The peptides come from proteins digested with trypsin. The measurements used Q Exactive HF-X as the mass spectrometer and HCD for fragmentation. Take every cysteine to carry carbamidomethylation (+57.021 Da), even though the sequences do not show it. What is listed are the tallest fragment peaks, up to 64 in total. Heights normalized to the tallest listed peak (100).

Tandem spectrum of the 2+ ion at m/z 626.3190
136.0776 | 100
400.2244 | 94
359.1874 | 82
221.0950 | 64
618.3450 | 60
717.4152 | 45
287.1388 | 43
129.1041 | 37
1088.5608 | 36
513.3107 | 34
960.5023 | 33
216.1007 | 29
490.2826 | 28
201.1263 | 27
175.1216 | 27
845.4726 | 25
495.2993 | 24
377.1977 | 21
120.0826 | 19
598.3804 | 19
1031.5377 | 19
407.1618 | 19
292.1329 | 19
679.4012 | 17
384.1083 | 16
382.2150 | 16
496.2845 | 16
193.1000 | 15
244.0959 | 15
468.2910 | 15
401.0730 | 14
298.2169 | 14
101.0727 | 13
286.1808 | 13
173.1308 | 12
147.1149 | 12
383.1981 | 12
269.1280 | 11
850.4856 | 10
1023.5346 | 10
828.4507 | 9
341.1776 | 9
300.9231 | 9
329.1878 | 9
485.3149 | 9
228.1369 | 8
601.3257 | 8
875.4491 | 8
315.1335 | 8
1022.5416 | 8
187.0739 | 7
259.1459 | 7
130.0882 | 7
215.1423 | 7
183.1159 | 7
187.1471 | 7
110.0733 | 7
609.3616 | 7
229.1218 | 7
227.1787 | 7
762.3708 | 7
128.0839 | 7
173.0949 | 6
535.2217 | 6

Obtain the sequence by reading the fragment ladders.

The precursor m/z of 626.3190 at charge 2+ translates to a neutral mass of 1250.623 Da.

y ladder, starting at 19.018 for water plus a proton, read from the C-terminus:
y1 175.1216: +156.1038 = R
y ion 377.1977: +202.0761 = a gap that fits A + M, or D + S, or T + T (order open)
y ion 490.2826: +113.0849 = L/I
y ion 618.3450: +128.0624 = Q
y ion 717.4152: +99.0702 = V
y ion 845.4726: +128.0574 = Q
y ion 960.5023: +115.0297 = D
y ion 1031.5377: +71.0354 = A
y ion 1088.5608: +57.0231 = G
The gap from the last y ion to the whole peptide (MH+) is 163.07, which corresponds to Y

b series, reading in from the N-terminus, initial value a proton (1.007):
b2 221.0950: +220.0877 = a gap that fits G + Y (order open)
b3 292.1329: +71.0379 = A
b4 407.1618: +115.0289 = D
b5 535.2217: +128.0599 = Q

Together the steps give YGADQVQL<202.0761>R, with each open stretch written as its mass. Any L could be I.

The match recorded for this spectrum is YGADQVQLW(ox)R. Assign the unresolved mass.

- W(ox): calculated 202.074, observed 202.0761
Calculated mass 1250.604 Da; observed 1250.623 Da.

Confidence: 0.90
Assigned peaks: 175.1216 y1, 377.1977 y2, 490.2826 y3, 618.3450 y4, 717.4152 y5, 845.4726 y6, 960.5023 y7, 1031.5377 y8, 1088.5608 y9, 221.0950 b2, 292.1329 b3, 407.1618 b4, 535.2217 b5, 359.1874 y2-H2O, 828.4507 y6-NH3, 193.1000 a2, 244.0959 GAD internal, 315.1335 ADQ internal, 101.0727 Q immonium, 136.0776 Y immonium